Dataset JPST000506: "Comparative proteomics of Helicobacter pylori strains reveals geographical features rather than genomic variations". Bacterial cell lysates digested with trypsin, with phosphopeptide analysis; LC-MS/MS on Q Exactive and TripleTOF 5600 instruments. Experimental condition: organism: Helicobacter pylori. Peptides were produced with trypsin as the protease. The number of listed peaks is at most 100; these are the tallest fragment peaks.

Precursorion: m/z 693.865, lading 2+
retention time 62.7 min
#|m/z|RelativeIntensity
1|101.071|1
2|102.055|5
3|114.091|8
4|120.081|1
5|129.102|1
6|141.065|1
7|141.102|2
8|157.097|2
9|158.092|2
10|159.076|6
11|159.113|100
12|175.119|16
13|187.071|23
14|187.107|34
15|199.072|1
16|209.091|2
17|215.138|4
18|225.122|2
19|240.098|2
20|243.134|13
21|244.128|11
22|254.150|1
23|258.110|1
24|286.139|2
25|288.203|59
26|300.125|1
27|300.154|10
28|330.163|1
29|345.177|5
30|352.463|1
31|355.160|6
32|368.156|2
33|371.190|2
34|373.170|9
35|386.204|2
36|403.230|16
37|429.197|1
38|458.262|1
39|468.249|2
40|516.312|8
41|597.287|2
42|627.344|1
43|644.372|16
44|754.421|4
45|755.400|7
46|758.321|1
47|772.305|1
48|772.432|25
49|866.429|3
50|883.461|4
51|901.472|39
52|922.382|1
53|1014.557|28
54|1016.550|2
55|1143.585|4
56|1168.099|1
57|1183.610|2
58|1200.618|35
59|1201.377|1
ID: SVGELEQQIDLR (prob. 99%)
Chemical formula: C58H99N17O22
Calculated monoisotopic mass: 1385.7151 Da
Explained intensity: 93%
Neutral mass: 1385.715 Da
Order not fixed by the main ion series: S1-V2
Assignments:
101.071  immonium Q
102.055  immonium E
129.102  VG-CO internal
157.097  VG internal
158.092  y1-NH3
159.076  GE-CO internal
159.113  a2
175.119  y1
187.071  GE internal
187.107  b2
215.138  EL-CO internal
225.122  EL-H2O internal
240.098  EQ-H2O internal
243.134  EL internal
244.128  b3
258.110  EQ internal
286.139  VGE internal
288.203  y2
300.154  GEL internal
345.177  a4
355.160  b4-H2O
371.190  LEQ internal
373.170  b4
386.204  y3-NH3
403.230  y3
429.197  GELE internal
468.249  b5-H2O
516.312  y4
597.287  b6-H2O
627.344  y5-NH3
644.372  y5
754.421  y6-H2O
755.400  y6-NH3
772.432  y6
883.461  y7-H2O
901.472  y7
1014.557  y8
1200.618  y10